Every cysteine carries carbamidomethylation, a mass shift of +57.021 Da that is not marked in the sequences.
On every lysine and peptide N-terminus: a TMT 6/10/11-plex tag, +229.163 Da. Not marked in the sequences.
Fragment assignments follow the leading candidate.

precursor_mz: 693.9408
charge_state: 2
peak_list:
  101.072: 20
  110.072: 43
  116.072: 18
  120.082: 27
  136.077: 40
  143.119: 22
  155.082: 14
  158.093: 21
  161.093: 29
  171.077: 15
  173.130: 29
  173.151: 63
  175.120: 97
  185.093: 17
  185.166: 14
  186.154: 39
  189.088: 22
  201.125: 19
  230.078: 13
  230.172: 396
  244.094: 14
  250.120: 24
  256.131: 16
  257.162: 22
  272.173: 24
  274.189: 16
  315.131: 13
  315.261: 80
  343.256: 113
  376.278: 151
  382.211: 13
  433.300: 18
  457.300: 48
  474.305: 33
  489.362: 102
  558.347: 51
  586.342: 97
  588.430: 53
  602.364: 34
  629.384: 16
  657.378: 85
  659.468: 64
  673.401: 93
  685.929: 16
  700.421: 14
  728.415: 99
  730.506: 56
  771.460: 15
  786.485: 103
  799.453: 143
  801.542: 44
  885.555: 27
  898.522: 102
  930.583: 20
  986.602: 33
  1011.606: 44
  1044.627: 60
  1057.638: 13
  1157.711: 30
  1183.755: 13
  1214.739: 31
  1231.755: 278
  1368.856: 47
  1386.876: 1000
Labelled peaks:
- y1 +K, 376.28
- y2 +L, 489.36
- y3 +V, 588.43
- y4 +A, 659.47
- y5 +A, 730.51
- y6 +A, 801.54
- y7 +E, 930.58
- y8 +N, 1044.63
- b1 +L, 343.26
- b2 +N, 457.30
- b3 +E, 586.34
- b4 +A, 657.38
- b5 +A, 728.42
- b6 +A, 799.45
- b7 +V, 898.52
- b8 +L, 1011.61
- a1, 315.26
- a3, 558.35
- a4, 629.38
- a5, 700.42
- a6, 771.46
- prec, 1386.88
- internal NEA, 315.13
- whole tag, 230.17
Likeliest peptide: LNEAAAVLK (99%)
Elemental formula: C57[13C]8H113N13[15N]2O17; Theoretical neutral mass: 1385.8648 Da; Matched intensity: 66%; Backbone bonds with an ion: 8 of 8; Taxon: Cupriavidus necator; Stretches of unproven order: none

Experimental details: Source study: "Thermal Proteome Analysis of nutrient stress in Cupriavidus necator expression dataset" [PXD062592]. The origin of the sample is Cupriavidus necator H16. Recorded for this sample: strain: H16; material: cells. The digestion used trypsin. Data acquired on Q Exactive. These are deconvoluted peaks, so an ion of higher charge, the precursor included, can appear at its 1+ m/z.